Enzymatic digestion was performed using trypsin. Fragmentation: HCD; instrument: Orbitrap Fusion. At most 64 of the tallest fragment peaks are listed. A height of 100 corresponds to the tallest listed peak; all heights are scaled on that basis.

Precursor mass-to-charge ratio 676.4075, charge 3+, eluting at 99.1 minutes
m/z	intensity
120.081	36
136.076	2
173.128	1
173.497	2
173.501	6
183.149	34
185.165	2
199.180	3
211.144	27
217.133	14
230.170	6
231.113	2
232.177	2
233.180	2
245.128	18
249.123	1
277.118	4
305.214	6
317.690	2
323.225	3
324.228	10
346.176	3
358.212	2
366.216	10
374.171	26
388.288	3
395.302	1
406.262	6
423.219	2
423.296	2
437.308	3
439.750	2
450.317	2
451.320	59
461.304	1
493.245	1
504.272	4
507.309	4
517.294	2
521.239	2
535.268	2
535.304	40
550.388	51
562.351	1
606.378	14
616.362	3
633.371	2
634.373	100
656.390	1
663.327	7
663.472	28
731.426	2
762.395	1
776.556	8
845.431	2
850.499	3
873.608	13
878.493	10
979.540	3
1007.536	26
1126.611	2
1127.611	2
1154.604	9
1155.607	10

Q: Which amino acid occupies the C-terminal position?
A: That is lysine (K).

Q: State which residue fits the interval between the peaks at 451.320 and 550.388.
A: A difference of 99.068 is observed; it matches valine (V), residue mass 99.068.

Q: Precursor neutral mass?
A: Subtract 1.00728 from the m/z and multiply the result by 3: 2026.201 Da.

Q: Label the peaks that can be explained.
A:
| m/z | ion |
|---|---|
| 451.32 | y1 +K(tmtpro) |
| 550.39 | y2 +V |
| 663.47 | y3 +L |
| 776.56 | y4 +L |
| 873.61 | y5 +P |
| 437.31 | y5^2+ |
| 406.26 | b1 +(tmtpro)-T |
| 535.30 | b2 +E |
| 634.37 | b3 +V |
| 731.43 | b4 +P |
| 878.49 | b5 +F |
| 1007.54 | b6 +E |
| 1154.60 | b7 +F |
| 517.29 | b2-H2O |
| 616.36 | b3-H2O |
| 507.31 | a2 |
| 606.38 | a3 |
| 850.50 | a5 |
| 979.54 | a6 |
| 1126.61 | a7 |
| 183.15 | int PL-CO |
| 211.14 | int PL |
| 217.13 | int PF-CO |
| 245.13 | int PF |
| 249.12 | int FE-CO |
| 277.12 | int FE |
| 324.23 | int PLL |
| 358.21 | int FPL |
| 374.17 | int PFE |
| 423.30 | int PLLV |
| 521.24 | int PFEF |
| 120.08 | imm. F |
| 305.21 | intact tag |
| 1127.61 | a7 13C |
| 1155.61 | b7 13C |

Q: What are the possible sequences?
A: (tmtpro)-TEVPFEFPLLVK(tmtpro) (0.99)

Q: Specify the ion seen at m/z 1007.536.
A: The signal at m/z 1007.536 is annotated b6: the first 6 residues (TEVPFE), charge 1+.